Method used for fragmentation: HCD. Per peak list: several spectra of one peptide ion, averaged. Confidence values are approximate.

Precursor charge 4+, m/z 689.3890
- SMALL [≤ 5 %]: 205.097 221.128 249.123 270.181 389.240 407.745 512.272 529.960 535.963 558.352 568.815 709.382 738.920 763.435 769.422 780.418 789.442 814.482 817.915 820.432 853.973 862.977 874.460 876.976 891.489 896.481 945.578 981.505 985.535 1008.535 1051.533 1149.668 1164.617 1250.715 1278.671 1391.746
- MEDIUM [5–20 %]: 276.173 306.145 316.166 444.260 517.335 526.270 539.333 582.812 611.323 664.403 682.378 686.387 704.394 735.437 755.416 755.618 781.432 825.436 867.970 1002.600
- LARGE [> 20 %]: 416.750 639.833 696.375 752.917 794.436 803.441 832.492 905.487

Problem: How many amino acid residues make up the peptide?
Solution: Residues: 25.

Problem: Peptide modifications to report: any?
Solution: None to report.

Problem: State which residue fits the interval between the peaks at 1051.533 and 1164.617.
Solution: For a gap of 113.084, the match is leucine or isoleucine (L/I), with residue mass 113.084.

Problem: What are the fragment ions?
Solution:
| m/z | ion |
|---|---|
| 389.24 | y3 |
| 517.34 | y4 |
| 664.40 | y5 |
| 735.44 | y6 |
| 832.49 | y7 |
| 416.75 | y7++ |
| 945.58 | y8 |
| 1002.60 | y9 |
| 1149.67 | y10 |
| 1250.72 | y11 |
| 270.18 | b3 |
| 825.44 | b7 |
| 1051.53 | b9 |
| 526.27 | b9++ |
| 1164.62 | b10 |
| 582.81 | b10++ |
| 611.32 | b11++ |
| 639.83 | b12++ |
| 1391.75 | b13 |
| 696.38 | b13++ |
| 752.92 | b14++ |
| 803.44 | b15++ |
| 535.96 | b15+++ |
| 876.98 | b16++ |
| 905.49 | b17++ |
| 789.44 | b22+++ |
| 814.48 | y7-H2O |
| 407.75 | y7-H2O++ |
| 794.44 | b15-H2O++ |
| 867.97 | b16-H2O++ |
| 896.48 | b17-H2O++ |
| 205.10 | internal FG |
| 221.13 | internal TF-CO |
| 249.12 | internal TF |
| 276.17 | internal FK |
| 306.15 | internal TFG |
| 316.17 | internal PAF |
| 444.26 | internal PAFK |
| 686.39 | internal PAFKLE |

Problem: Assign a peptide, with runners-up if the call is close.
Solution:
1. AVVFDRHPEIGGLLTFGIPAFKLEK (high)

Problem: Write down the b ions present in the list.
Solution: b3, b7, b9, b10, b11, b12, b13, b14, b15, b16, b17 and b22.

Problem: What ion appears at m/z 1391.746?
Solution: At m/z 1391.746: b13, corresponding to the first 13 residues (AVVFDRHPEIGGL), charge 1+.

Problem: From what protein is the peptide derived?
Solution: Glutamate synthase [NADPH] small chain (gltD, P09832), residues 172 to 196.